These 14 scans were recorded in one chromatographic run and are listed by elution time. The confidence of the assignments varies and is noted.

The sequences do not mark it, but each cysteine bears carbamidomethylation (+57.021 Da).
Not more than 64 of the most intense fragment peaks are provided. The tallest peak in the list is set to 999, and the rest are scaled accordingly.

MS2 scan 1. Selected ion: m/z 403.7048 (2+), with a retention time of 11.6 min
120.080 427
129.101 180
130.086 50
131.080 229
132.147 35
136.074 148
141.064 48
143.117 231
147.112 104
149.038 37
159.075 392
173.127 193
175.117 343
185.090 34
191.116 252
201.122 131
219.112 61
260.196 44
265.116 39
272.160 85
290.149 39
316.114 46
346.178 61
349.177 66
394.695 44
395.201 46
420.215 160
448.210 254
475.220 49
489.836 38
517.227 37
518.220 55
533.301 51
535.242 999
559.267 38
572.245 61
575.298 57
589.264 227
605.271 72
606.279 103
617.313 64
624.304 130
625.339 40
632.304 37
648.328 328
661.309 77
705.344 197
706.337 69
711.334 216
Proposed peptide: TGLSGTDR
Estimated confidence: 99%
Modifications: none
Precursor error: +2.5 ppm
Bonds covered: 5 of 7
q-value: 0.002
Matched peaks: 131.080: a2 | 141.064: b2-H2O | 159.075: b2 | 173.127: internal LS-CO | 175.117: y1 | 201.122: internal LS | 272.160: b3 | 394.695: prec-H2O++ | 448.210: y4 | 517.227: y5-H2O | 518.220: y5-NH3 | 535.242: y5 | 648.328: y6 | 705.344: y7

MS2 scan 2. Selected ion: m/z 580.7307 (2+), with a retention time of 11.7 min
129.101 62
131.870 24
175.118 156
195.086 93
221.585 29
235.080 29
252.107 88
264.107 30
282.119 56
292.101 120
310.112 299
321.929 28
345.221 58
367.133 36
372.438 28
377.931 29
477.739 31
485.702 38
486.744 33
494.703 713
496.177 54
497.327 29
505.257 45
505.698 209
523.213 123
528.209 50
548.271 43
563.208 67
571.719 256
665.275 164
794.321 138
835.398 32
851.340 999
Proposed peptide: DGHGECCGIR
Estimated confidence: 99%
Modifications: only the fixed ones
Precursor error: -2.6 ppm
Bonds covered: 7 of 9
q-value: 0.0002
Matched peaks: 175.118: y1 | 195.086: internal GH | 252.107: internal GHG | 282.119: a3 | 292.101: b3-H2O | 310.112: b3 | 345.221: y3 | 367.133: b4 | 485.702: y8-H2O++ | 494.703: y8++ | 496.177: b5 | 523.213: y9++ | 571.719: prec-H2O++ | 665.275: y5 | 794.321: y6 | 851.340: y7

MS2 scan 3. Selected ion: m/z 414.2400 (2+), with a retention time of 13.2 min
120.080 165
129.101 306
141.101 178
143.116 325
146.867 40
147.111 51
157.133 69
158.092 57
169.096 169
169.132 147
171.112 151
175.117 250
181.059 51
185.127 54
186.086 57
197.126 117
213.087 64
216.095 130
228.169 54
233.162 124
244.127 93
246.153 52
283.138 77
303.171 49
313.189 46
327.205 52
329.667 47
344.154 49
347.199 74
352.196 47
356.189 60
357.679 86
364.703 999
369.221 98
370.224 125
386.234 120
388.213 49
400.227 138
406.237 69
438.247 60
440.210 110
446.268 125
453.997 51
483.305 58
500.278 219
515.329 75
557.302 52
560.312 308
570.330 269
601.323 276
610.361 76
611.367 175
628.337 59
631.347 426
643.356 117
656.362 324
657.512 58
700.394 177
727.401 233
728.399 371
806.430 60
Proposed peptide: VPANVTAR
Estimated confidence: 99%
Modifications: none
Precursor error: -0.8 ppm
Bonds covered: 7 of 7
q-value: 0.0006
Matched peaks: 158.092: y1-NH3 | 169.132: a2 | 175.117: y1 | 197.126: b2 | 246.153: y2 | 283.138: internal PAN | 347.199: y3 | 356.189: y7-NH3++ | 364.703: y7++ | 446.268: y4 | 560.312: y5 | 631.347: y6 | 728.399: y7

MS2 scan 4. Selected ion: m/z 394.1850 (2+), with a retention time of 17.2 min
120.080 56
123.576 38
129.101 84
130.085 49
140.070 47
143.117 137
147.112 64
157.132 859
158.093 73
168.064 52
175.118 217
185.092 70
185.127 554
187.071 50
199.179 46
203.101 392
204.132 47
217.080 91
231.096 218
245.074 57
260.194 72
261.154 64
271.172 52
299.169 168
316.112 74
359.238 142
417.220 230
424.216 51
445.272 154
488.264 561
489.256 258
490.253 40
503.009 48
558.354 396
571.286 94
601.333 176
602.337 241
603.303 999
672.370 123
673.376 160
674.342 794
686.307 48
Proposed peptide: TDFYGGK
Estimated confidence: 90%
Modifications: none
Precursor error: +0.8 ppm
Bonds covered: 6 of 6
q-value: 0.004
Matched peaks: 120.080: immonium F | 129.101: y1-H2O | 130.085: y1-NH3 | 147.112: y1 | 204.132: y2 | 217.080: b2 | 261.154: y3 | 424.216: y4 | 571.286: y5 | 686.307: y6

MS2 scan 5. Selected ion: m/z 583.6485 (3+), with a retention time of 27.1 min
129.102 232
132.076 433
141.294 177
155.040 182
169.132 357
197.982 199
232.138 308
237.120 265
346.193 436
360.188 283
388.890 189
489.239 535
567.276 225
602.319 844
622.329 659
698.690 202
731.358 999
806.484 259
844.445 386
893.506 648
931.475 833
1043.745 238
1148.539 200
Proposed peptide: KHEAGVPVSLELQEGR
Estimated confidence: 90%
Modifications: none
Precursor error: +1.1 ppm
Bonds covered: 8 of 15
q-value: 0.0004
Matched peaks: 232.138: y2 | 360.188: b7++ | 489.239: y4 | 602.319: y5 | 622.329: b6 | 731.358: y6 | 844.445: y7 | 931.475: y8

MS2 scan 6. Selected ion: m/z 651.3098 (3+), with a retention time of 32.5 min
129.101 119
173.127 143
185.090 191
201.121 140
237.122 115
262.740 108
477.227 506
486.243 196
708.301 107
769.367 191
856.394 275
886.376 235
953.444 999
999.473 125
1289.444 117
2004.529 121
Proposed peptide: ISVM(+15.99)GHGMGIPSCSIYAR
Estimated confidence: 55%
Could also be: ISVMGHGM(+15.99)GIPSCSIYAR [35%]
These differ only in where the modification sits.
Matched peaks, assuming the first: 173.127: a2 | 185.090: internal PS | 201.121: b2 | 477.227: y8++ | 486.243: b5-H2O | 708.301: internal PSCSIY | 769.367: y6 | 856.394: y7 | 886.376: b9 | 953.444: y8 | 999.473: b10

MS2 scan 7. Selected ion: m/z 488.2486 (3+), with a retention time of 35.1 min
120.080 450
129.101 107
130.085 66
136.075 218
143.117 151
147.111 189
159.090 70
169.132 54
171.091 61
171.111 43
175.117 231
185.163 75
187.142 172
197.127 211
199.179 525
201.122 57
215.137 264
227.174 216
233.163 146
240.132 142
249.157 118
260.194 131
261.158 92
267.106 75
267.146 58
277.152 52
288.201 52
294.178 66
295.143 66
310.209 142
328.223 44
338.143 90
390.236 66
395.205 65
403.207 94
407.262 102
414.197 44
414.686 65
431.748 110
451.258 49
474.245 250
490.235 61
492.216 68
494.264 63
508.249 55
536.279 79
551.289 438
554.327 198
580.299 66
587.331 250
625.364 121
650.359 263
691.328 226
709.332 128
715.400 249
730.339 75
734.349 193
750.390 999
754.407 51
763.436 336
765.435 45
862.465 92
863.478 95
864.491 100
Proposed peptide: EHAIGSNEAFFLK
Estimated confidence: 99%
Modifications: none
Precursor error: -0.9 ppm
Bonds covered: 9 of 12
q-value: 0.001
Matched peaks: 120.080: immonium F | 129.101: y1-H2O | 130.085: y1-NH3 | 147.111: y1 | 260.194: y2 | 267.106: b2 | 338.143: b3 | 390.236: y3-NH3 | 407.262: y3 | 490.235: b5-H2O | 508.249: b5 | 554.327: y4 | 625.364: y5 | 754.407: y6

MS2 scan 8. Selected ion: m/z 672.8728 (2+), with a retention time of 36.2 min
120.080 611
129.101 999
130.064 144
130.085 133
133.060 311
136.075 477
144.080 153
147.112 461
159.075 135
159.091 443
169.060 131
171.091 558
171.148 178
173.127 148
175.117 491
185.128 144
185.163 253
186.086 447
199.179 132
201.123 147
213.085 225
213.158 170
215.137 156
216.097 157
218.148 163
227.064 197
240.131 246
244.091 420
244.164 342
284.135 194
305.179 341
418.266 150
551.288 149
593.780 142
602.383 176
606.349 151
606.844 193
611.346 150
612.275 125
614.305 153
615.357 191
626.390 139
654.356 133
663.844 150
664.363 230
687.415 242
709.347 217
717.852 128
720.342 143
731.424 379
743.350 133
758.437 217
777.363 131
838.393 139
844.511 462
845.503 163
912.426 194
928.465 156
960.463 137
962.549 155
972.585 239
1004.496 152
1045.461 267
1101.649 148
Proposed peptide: DQEKLEALLSAK
Estimated confidence: 99%
Modifications: none
Precursor error: +1.0 ppm
Bonds covered: 10 of 11
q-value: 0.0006
Matched peaks: 129.101: y1-H2O | 130.085: y1-NH3 | 147.112: y1 | 201.123: y2-NH3 | 216.097: a2 | 218.148: y2 | 227.064: b2-NH3 | 244.091: b2 | 305.179: y3 | 418.266: y4 | 602.383: y6 | 606.349: y11-H2O++ | 606.844: y11-NH3++ | 614.305: b5 | 615.357: y11++ | 664.363: prec-NH3++ | 731.424: y7 | 743.350: b6 | 844.511: y8 | 972.585: y9 | 1101.649: y10

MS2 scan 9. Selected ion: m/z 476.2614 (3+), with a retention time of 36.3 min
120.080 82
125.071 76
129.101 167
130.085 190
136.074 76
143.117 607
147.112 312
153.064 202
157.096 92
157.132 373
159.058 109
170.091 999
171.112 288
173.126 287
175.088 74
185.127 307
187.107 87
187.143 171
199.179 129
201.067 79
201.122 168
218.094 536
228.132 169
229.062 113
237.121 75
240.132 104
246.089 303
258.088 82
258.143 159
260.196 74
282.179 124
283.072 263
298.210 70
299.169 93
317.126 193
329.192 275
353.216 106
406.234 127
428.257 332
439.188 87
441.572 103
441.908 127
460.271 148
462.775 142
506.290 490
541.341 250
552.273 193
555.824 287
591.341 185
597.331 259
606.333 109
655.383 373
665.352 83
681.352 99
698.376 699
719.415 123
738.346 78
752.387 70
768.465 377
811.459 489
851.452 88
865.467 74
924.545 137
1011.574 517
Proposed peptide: NMAVSLITHEAIK
Estimated confidence: 99%
Modifications: none
Precursor error: -1.8 ppm
Bonds covered: 10 of 12
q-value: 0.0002
Matched peaks: 129.101: y1-H2O | 130.085: y1-NH3 | 147.112: y1 | 218.094: a2 | 229.062: b2-NH3 | 240.132: internal AVS-H2O | 246.089: b2 | 258.143: internal AVS | 260.196: y2 | 299.169: y5++ | 317.126: b3 | 406.234: y7++ | 439.188: internal THEA | 460.271: y4 | 462.775: y8++ | 506.290: y9++ | 555.824: y10++ | 591.341: y11++ | 597.331: y5 | 681.352: y6-NH3 | 698.376: y6 | 811.459: y7 | 924.545: y8 | 1011.574: y9

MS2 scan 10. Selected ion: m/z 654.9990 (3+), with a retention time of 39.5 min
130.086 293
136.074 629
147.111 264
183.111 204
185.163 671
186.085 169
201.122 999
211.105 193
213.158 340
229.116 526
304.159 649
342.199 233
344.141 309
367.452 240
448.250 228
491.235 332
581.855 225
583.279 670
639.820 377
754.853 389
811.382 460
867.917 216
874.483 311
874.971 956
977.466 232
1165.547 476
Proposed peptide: EVLLDDLPSPHGTIGDER
Estimated confidence: 90%
Modifications: none
Precursor error: +2.9 ppm
Bonds covered: 6 of 17
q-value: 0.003
Matched peaks: 185.163: internal VL-CO | 201.122: a2 | 211.105: b2-H2O | 213.158: internal VL | 229.116: b2 | 304.159: y2 | 342.199: b3 | 344.141: internal LDD | 491.235: y9++ | 583.279: y11++ | 639.820: y12++ | 811.382: y15++ | 1165.547: y11

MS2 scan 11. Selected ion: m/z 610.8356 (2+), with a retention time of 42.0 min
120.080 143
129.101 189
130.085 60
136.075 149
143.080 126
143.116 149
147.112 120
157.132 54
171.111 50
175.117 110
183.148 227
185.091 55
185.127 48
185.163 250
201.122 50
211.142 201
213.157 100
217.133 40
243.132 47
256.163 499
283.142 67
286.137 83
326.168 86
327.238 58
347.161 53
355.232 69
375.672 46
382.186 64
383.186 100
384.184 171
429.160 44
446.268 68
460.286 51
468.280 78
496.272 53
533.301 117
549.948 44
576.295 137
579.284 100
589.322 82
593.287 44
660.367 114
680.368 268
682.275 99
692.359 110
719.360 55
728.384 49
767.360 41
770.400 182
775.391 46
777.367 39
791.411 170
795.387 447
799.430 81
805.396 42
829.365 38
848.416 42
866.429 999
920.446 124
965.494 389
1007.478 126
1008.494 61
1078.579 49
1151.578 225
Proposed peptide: AALVADFSGLTR
Estimated confidence: 99%
Modifications: none
Precursor error: +0.5 ppm
Bonds covered: 8 of 11
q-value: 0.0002
Matched peaks: 120.080: immonium F | 143.080: b2 | 143.116: internal VA-CO | 157.132: internal AL-CO | 171.111: internal VA | 175.117: y1 | 185.127: internal AL | 185.163: internal LV-CO | 213.157: internal LV | 256.163: b3 | 286.137: internal VAD | 327.238: a4 | 355.232: b4 | 446.268: y4 | 533.301: y5 | 680.368: y6 | 775.391: b8 | 795.387: y7 | 848.416: y8-H2O | 866.429: y8 | 965.494: y9 | 1078.579: y10
Probably mixed in: KTQEQLALEMAELTAR, 3+, precursor 611.33. Ions: 460.286: y4 | 589.322: y5 | 728.384: b6 | 920.446: y8

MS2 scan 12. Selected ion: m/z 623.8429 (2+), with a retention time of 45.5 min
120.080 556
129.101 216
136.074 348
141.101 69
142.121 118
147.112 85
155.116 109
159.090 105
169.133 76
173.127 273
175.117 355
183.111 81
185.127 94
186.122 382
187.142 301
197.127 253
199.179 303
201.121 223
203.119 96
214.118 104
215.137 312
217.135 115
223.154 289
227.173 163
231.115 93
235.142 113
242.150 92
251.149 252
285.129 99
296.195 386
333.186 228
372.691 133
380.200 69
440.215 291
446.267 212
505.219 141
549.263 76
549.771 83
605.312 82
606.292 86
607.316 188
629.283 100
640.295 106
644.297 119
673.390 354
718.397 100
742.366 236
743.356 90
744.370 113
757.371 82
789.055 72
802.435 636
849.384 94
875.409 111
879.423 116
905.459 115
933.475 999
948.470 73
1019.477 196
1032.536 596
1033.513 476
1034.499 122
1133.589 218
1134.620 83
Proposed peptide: LTVMENLLTGR
Estimated confidence: 99%
Modifications: none
Precursor error: -3.1 ppm
Bonds covered: 8 of 10
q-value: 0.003
Matched peaks: 175.117: y1 | 187.142: a2 | 197.127: b2-H2O | 215.137: b2 | 296.195: b3-H2O | 333.186: y3 | 446.267: y4 | 673.390: y6 | 802.435: y7 | 933.475: y8 | 1032.536: y9 | 1133.589: y10

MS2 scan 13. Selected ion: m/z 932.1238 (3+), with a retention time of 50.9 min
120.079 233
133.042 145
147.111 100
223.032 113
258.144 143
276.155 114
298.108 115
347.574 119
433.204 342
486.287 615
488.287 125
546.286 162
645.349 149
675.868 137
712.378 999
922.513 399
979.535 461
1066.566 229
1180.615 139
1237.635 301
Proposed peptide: LGFDLVGYGCTTCIGNSGPLPEPIEK
Estimated confidence: 90%
Modifications: only the fixed ones
Precursor error: +5.1 ppm
Bonds covered: 13 of 25
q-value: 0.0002
Matched peaks: 120.079: immonium F | 133.042: immonium C(cam) | 147.111: y1 | 258.144: y2-H2O | 276.155: y2 | 433.204: b4 | 486.287: y4 | 546.286: b5 | 645.349: b6 | 675.868: y13++ | 712.378: y6 | 922.513: y8 | 979.535: y9 | 1066.566: y10 | 1180.615: y11 | 1237.635: y12

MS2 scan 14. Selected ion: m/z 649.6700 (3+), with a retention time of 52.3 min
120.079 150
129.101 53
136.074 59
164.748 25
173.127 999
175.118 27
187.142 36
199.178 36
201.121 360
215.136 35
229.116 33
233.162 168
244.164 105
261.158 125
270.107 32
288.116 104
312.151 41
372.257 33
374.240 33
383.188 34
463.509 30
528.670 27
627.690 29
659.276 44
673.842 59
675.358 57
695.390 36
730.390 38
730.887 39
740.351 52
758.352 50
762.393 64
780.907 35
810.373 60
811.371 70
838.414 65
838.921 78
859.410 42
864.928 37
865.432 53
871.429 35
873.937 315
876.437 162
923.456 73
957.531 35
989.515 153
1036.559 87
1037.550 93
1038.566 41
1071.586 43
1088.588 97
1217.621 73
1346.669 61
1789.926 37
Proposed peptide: SLADTLEEVLNSSTDKPK
Estimated confidence: 99%
Modifications: none
Precursor error: +1.9 ppm
Bonds covered: 13 of 17
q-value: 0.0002
Matched peaks: 129.101: y1-H2O | 173.127: a2 | 187.142: internal TL-CO | 201.121: b2 | 215.136: internal TL | 229.116: internal EV | 244.164: y2 | 270.107: internal ADT-H2O | 288.116: internal ADT | 372.257: y3 | 673.842: y12++ | 675.358: y6 | 730.390: y13++ | 730.887: y13++ M+1 | 762.393: y7 | 780.907: y14++ | 838.414: y15++ | 838.921: y15++ M+1 | 859.410: b8 | 864.928: y16-H2O++ | 865.432: y16-NH3++ | 873.937: y16++ | 876.437: y8 | 989.515: y9 | 1088.588: y10 | 1217.621: y11 | 1346.669: y12

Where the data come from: Protease for the digest: trypsin. Instrument: Orbitrap Exploris 480 (fragmentation by HCD).